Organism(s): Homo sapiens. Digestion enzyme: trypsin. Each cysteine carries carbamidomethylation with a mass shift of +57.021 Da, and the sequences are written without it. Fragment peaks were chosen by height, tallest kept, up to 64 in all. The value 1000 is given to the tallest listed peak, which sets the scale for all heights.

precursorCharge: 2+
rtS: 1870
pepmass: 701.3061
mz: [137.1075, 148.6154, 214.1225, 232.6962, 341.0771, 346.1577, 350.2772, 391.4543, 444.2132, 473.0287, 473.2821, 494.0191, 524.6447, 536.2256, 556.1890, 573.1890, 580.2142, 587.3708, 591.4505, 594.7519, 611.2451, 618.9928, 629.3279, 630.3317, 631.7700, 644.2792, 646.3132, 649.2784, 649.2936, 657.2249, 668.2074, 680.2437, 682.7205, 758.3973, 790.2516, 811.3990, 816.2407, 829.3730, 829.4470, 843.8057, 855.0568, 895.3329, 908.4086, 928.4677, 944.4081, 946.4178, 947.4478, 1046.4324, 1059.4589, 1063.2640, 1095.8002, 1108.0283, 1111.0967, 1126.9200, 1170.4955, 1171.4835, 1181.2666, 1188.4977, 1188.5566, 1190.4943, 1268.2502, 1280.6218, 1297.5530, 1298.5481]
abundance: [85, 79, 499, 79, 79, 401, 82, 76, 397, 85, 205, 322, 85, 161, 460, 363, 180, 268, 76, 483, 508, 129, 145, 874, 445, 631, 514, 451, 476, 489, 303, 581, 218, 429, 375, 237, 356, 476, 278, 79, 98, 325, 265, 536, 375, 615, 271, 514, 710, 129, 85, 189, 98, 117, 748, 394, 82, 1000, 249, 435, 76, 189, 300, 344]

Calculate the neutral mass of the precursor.
1400.598 Da, from (m/z − 1.00728) × 2.

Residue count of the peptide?
Peptide length = 11 residues.

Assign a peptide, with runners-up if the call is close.
1. NVEDDY(ph)IANLR: confident

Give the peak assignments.
  214.1225 b2+
  473.2821 y4+
  556.1890 b5-NH3+
  594.7519 y9++
  644.2792 y10++
  816.2407 b6+
  944.4081 y7+
  1059.4589 y8+
  1170.4955 y9-H2O+
  1171.4835 y9-NH3+
  1188.4977 y9+

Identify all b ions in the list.
b2 and b6.

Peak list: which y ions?
y4, y7, y8, y9 and y10.

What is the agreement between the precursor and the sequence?
Using the theoretical m/z of 701.3059, one obtains an error of +0.2 ppm.